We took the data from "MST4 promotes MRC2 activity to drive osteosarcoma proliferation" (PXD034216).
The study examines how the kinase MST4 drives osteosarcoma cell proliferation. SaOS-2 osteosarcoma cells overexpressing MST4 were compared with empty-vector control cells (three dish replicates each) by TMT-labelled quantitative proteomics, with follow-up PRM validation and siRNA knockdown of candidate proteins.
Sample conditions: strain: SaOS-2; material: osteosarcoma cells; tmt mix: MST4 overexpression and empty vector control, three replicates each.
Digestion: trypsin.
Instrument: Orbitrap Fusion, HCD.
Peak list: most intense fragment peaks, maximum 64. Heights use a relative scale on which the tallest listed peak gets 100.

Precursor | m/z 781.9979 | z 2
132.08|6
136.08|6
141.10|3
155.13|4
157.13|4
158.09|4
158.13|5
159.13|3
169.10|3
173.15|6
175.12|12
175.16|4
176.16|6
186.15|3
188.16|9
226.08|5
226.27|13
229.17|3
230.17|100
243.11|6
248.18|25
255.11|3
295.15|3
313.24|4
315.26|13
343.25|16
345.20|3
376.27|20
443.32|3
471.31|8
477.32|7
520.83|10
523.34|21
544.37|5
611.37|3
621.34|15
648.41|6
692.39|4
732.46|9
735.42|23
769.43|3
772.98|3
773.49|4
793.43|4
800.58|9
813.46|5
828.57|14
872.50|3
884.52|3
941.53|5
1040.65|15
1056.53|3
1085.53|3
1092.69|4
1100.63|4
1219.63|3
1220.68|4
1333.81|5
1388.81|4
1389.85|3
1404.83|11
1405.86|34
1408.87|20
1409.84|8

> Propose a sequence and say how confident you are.
1. (tmt)-LQK(tmt)PDFK(tmt) [90%]

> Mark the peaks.
230.17 → tag ion
315.26 → a1
343.25 → b1
376.27 → y1
443.32 → a2
471.31 → b2
520.83 → b5++
523.34 → y2
621.34 → y3-NH3
735.42 → y4
773.49 → p-NH3++
800.58 → a3
828.57 → b3
1040.65 → b5
1092.69 → y5

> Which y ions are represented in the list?
y1, y2, y4 and y5.